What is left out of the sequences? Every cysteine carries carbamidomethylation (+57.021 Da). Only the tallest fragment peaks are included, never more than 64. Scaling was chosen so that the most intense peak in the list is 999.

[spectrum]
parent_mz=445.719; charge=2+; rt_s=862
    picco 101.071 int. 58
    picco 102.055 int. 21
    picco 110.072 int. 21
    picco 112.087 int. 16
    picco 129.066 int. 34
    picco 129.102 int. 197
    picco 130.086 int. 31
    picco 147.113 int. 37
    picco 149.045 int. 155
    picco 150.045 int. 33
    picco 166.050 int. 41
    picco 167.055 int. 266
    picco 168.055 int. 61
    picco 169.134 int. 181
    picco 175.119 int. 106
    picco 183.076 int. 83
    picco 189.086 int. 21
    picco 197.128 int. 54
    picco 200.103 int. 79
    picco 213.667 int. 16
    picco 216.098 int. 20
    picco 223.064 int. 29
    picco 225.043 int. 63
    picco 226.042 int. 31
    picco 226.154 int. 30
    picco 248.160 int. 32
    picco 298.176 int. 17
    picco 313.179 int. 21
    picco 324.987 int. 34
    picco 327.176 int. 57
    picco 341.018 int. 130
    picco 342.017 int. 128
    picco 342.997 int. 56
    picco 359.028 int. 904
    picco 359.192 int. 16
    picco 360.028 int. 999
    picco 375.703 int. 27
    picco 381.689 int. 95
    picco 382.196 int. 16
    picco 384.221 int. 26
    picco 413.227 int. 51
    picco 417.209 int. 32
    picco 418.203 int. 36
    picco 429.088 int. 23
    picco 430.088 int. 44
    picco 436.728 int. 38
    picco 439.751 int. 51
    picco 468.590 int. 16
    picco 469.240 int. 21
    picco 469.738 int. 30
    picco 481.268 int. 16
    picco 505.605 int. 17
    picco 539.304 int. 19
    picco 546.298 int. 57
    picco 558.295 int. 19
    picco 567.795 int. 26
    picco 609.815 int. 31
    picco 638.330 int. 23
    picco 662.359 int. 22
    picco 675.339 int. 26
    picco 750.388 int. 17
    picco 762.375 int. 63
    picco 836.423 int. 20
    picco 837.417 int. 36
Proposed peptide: QSEKDGAR (prob. 0.90)
PTMs: none
Elemental formula: C34H59N13O15
Backbone bonds with an ion: 5 of 7
Residues whose order the peaks leave open: D5-A7
Labelled peaks:
175.119 → y1
418.203 → y4
546.298 → y5
675.339 → y6
762.375 → y7
381.689 → y7²⁺
216.098 → b2
101.071 → a1
102.055 → Imm-E
112.087 → Imm-R-NH3

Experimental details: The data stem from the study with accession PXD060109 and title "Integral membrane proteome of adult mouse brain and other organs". Species of origin: Mus musculus. Conditions of this sample: genotype: wild type; material: spleen; extract: integral membrane fraction (carbonate-extracted); time: adult. The proteins were cleaved with trypsin.